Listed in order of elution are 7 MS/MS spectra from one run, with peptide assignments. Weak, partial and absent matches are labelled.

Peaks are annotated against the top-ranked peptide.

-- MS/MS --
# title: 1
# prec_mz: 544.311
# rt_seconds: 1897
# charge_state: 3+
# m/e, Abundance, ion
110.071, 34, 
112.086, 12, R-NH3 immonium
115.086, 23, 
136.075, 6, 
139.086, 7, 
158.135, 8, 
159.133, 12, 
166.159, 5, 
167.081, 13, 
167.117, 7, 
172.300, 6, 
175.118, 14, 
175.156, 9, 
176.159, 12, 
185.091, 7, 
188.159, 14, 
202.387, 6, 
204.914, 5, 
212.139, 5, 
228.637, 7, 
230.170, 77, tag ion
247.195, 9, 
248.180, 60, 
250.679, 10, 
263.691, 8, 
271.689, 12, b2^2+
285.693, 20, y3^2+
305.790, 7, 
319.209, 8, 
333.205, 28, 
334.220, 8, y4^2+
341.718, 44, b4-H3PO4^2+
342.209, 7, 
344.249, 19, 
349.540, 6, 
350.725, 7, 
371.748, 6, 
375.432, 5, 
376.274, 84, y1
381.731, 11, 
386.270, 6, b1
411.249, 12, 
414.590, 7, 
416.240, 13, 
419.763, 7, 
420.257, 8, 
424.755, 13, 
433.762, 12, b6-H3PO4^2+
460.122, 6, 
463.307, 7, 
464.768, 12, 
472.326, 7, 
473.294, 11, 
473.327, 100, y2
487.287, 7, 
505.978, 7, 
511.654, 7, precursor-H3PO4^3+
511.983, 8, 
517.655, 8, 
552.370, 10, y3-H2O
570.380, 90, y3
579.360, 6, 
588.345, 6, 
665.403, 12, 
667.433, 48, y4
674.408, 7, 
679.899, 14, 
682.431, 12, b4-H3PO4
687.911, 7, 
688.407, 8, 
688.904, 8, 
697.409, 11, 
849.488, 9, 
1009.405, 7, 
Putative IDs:
- (+229.16)-RRAS(+79.97)PSPPPK(+229.16), fair, 75%
- (+229.16)-RRASPS(+79.97)PPPK(+229.16), speculative, 25%
The peaks do not settle the modification site.

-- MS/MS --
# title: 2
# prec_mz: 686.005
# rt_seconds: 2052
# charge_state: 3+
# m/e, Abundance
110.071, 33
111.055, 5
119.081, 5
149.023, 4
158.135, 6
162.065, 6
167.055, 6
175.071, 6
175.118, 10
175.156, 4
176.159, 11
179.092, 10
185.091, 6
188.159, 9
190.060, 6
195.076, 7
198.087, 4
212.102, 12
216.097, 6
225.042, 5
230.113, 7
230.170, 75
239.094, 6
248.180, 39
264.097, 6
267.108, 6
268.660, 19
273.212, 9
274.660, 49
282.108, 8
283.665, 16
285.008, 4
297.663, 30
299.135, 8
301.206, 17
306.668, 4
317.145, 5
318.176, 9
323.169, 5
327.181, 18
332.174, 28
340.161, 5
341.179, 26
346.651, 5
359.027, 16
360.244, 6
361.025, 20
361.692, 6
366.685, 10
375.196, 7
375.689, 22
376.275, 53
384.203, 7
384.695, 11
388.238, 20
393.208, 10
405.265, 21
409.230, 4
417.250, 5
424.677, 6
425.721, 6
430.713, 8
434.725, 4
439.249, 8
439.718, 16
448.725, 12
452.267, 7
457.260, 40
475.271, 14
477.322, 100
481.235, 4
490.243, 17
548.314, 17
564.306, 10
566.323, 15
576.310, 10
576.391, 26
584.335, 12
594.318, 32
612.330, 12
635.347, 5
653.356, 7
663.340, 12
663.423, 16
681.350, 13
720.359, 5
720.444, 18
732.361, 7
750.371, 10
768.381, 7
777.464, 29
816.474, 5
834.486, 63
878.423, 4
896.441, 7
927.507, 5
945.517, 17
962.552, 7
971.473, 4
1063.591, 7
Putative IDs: unknown

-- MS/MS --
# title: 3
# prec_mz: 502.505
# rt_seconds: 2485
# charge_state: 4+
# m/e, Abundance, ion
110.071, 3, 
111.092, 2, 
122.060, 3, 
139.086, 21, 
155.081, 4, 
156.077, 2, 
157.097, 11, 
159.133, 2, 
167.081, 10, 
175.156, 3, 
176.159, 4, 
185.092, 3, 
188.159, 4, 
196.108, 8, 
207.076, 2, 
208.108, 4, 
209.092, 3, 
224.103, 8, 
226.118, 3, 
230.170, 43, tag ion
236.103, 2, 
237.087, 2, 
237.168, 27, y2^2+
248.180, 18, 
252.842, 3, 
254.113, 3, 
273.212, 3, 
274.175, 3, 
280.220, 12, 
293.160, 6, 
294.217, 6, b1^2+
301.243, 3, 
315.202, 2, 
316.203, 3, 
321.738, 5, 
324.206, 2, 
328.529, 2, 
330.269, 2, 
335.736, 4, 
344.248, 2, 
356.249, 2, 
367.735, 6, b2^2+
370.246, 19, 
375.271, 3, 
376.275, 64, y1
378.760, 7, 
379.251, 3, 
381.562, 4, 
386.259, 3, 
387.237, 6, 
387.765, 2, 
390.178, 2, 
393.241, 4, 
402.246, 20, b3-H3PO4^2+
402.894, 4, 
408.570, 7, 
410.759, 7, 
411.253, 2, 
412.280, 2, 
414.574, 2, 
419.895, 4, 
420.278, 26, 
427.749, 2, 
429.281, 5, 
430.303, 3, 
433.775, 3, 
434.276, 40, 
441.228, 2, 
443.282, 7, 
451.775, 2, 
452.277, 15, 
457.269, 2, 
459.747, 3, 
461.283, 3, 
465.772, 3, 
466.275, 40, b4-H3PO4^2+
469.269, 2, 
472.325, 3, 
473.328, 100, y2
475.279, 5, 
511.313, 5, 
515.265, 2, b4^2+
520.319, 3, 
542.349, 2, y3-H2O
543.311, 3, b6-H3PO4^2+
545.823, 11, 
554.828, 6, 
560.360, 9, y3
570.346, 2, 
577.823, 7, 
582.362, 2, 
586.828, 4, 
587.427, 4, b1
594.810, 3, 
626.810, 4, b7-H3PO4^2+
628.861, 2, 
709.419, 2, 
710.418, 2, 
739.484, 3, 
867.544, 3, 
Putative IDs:
- (+229.16)-K(+229.16)M(+15.99)S(+79.97)QPGS(+79.97)PSPK(+229.16), firm, 98%

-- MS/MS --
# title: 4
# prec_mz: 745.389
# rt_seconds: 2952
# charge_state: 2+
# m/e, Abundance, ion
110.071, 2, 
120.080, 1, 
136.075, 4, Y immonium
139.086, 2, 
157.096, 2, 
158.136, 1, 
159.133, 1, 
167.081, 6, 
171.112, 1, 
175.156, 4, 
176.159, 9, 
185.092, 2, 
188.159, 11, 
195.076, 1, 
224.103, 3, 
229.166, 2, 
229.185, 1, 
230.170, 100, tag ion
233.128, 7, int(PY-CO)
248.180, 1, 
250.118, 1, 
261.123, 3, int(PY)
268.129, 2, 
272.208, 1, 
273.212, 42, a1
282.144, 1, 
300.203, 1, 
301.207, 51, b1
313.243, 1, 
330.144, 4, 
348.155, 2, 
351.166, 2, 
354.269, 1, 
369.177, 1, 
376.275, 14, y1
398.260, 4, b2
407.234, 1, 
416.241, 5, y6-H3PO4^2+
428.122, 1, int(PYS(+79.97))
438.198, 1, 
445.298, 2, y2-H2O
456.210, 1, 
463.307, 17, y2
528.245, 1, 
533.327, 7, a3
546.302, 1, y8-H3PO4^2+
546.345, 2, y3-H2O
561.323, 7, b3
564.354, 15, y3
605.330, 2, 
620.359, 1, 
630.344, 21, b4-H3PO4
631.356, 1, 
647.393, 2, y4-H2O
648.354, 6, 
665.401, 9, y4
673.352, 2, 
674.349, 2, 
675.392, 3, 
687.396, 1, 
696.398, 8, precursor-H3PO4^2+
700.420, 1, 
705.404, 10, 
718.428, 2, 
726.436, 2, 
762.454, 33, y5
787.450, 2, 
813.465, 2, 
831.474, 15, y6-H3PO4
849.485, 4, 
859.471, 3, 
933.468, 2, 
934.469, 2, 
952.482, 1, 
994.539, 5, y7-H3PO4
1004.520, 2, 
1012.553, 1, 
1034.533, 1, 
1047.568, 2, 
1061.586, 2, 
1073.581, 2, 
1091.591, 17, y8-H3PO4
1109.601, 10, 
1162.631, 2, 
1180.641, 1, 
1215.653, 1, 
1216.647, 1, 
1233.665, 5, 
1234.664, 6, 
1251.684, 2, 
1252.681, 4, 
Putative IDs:
- (+229.16)-APYS(+79.97)PTTSK(+229.16), firm, 99%

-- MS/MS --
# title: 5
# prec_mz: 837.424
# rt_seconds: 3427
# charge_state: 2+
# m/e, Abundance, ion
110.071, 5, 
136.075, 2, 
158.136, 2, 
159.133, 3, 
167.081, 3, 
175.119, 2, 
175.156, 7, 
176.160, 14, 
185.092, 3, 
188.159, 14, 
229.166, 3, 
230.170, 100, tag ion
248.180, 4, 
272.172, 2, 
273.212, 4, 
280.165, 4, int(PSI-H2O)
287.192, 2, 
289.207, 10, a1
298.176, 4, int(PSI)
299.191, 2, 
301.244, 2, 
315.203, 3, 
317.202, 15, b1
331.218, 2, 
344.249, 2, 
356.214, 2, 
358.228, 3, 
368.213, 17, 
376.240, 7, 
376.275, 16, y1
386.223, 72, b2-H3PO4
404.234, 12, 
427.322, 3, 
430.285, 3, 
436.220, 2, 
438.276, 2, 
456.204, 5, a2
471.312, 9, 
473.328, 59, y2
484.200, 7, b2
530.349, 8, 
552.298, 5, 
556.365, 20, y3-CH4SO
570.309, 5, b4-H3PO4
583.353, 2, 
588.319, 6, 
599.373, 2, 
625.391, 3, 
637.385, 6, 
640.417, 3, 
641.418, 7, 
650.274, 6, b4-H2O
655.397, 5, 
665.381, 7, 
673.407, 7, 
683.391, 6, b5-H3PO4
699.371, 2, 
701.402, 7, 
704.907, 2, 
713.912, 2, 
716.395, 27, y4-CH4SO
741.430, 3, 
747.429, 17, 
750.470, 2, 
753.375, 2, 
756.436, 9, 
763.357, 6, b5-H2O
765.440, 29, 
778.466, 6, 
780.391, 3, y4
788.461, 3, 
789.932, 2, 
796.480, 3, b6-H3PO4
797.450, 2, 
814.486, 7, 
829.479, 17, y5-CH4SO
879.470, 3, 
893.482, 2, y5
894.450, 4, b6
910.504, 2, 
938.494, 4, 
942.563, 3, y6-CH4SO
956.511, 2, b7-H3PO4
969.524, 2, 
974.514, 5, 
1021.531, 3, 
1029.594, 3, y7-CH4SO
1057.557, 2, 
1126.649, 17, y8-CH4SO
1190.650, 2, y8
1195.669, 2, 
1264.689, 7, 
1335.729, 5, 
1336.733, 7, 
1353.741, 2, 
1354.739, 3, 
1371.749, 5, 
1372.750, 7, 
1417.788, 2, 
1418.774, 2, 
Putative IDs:
- (+229.16)-SS(+79.97)PSIIC(+57.02)M(+15.99)PK(+229.16), firm, 98%

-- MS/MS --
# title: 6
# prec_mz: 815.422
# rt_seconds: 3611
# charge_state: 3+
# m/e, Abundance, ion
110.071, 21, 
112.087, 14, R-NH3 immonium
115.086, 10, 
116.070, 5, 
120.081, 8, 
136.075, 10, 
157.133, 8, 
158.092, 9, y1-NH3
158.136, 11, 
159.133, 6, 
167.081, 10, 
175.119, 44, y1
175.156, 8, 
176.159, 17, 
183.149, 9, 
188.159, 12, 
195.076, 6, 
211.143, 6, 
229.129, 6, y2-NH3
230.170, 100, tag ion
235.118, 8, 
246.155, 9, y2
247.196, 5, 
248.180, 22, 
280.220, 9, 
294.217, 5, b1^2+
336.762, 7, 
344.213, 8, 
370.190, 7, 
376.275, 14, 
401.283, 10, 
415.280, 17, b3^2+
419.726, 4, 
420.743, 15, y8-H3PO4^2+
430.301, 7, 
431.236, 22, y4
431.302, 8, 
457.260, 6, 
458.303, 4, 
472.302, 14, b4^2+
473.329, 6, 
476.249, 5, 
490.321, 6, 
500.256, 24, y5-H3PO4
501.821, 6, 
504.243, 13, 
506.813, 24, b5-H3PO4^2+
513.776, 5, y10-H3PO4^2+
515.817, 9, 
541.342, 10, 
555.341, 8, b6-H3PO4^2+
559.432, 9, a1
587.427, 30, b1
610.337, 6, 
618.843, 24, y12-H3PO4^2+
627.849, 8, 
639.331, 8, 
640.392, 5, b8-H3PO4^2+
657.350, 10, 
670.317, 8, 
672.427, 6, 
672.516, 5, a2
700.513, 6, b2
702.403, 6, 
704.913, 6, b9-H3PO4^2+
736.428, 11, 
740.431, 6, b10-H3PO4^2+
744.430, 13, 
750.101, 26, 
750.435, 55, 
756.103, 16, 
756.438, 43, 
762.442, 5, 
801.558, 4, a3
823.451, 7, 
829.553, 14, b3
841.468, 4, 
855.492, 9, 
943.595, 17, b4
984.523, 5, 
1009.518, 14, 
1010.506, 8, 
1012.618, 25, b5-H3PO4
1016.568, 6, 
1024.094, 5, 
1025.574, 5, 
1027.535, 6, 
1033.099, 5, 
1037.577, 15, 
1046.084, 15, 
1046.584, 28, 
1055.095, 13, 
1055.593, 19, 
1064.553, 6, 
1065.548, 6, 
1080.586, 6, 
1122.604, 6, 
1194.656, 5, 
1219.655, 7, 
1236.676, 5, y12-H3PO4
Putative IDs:
- (+229.16)-K(+229.16)LENS(+79.97)PLGEALRS(+79.97)GQAR, firm, 99%

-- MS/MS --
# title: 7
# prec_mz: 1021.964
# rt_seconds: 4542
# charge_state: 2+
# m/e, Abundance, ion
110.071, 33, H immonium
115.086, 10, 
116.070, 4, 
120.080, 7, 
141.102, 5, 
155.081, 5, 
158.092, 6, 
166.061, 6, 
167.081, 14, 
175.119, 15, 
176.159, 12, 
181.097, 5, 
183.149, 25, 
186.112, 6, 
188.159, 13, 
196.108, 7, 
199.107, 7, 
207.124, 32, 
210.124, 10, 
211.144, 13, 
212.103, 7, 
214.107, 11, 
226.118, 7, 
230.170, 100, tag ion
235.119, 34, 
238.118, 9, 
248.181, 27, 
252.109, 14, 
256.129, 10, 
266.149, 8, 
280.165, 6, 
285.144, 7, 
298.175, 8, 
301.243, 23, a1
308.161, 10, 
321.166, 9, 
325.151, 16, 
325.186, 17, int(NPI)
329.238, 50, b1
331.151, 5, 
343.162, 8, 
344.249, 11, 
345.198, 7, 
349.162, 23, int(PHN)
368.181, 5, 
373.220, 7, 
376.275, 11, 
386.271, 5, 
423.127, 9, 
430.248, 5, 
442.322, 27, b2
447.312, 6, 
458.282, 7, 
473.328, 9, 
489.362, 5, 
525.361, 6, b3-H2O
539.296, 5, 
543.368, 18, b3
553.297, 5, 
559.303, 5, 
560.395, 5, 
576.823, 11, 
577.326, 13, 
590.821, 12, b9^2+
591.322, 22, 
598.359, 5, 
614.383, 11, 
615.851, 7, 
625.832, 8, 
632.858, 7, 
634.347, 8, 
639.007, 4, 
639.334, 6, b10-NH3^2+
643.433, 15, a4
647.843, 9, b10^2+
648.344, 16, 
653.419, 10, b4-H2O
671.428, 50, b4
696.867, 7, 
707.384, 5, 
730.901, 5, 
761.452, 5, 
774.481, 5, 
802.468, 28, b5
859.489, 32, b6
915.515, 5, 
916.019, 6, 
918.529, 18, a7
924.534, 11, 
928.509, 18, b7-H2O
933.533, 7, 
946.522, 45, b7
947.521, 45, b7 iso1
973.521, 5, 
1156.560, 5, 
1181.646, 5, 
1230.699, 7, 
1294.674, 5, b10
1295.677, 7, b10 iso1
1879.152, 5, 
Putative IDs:
- (+229.16)-VLTQMGSPHNPIS(+79.97)S(+79.97)VS, fair, 80%
- (+229.16)-VLTQMGSPHNPIS(+79.97)SVS(+79.97), speculative, 10%
- (+229.16)-VLTQMGSPHNPISS(+79.97)VS(+79.97), speculative, 5%
The peaks do not settle the modification site.

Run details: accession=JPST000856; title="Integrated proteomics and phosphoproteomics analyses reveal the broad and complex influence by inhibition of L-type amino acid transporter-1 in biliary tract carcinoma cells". Material from Homo sapiens was analysed. Sample details: strain: KKU-100; material: biliary tract cancer cells; extract: IMAC phosphopeptide enrichment. Digestion was done with trypsin. Mass spectrometer used: Q Exactive.